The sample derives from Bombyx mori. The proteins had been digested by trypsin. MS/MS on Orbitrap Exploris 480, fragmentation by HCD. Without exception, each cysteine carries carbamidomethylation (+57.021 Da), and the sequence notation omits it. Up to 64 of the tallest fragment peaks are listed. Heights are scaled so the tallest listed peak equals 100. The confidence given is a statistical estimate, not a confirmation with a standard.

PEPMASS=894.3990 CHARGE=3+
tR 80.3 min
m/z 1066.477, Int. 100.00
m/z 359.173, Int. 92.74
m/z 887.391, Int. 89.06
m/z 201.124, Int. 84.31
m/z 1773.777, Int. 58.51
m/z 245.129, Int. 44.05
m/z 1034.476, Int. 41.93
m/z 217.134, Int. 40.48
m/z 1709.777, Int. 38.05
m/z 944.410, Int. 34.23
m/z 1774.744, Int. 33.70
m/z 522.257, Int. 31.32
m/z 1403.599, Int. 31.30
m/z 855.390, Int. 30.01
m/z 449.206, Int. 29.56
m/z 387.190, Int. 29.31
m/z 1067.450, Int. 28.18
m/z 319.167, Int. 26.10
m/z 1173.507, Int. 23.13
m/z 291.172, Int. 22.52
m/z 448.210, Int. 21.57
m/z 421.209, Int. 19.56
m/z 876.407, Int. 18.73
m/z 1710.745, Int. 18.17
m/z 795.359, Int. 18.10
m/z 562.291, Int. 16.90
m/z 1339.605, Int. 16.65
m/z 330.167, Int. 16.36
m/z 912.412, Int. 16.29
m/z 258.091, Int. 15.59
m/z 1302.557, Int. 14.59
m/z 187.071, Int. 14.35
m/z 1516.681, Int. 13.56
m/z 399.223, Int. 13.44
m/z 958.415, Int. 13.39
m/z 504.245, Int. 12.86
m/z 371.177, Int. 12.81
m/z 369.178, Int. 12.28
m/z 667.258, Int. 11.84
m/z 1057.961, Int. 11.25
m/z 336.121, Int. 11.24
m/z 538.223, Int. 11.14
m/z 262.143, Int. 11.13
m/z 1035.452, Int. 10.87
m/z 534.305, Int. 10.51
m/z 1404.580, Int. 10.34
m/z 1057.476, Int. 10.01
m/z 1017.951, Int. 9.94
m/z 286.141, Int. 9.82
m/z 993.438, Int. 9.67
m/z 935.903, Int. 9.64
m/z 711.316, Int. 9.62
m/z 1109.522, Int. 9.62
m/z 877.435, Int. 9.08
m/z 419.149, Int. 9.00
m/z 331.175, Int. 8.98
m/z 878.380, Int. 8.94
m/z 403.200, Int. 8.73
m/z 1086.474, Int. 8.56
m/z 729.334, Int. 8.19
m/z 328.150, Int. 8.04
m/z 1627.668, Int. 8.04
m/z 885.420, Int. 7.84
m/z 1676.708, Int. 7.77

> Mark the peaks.
262.143  y2 +DK
538.223  y4 +M(+15.99)E
667.258  y5 +E
795.359  y6 +K
958.415  y7 +Y
1086.474  y8 +Q
1173.507  y9 +S
1302.557  y10 +E
1403.599  y11 +T
1516.681  y12 +L
1676.708  y13 +C
1773.777  y14 +P
887.391  y14 2+
944.410  y15 2+ +N
1017.951  y16 2+ +F
1066.477  y17 2+ +P
201.124  b2 +SL
330.167  b3 +E
387.190  b4 +G
1339.605  y11-CH4SO
1709.777  y14-CH4SO
855.390  y14-CH4SO 2+
878.380  y14-H2O 2+
912.412  y15-CH4SO 2+
935.903  y15-NH3 2+
1034.476  y17-CH4SO 2+
1057.476  y17-H2O 2+
1057.961  y17-NH3 2+
369.178  b4-H2O
187.071  EG internal
217.134  PF-CO internal
245.129  PF internal
258.091  PC internal
359.173  PFN internal
371.177  PCL internal
403.200  YKE-H2O internal
421.209  YKE internal

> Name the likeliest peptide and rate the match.
SLEGYPFNPCLTESQYKEM(+15.99)EDK
Assignment confidence: confident

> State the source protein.
arginine kinase (AK, K4PWX1), residues 159 to 180 (other genes whose proteins hold it: 1).

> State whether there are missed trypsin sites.
missed=1; after K17.

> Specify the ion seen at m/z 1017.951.
The ion y16 2+ accounts for m/z 1017.951: the last 16 residues (FNPCLTESQYKEMEDK), charge 2+.

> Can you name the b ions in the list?
b2, b3 and b4.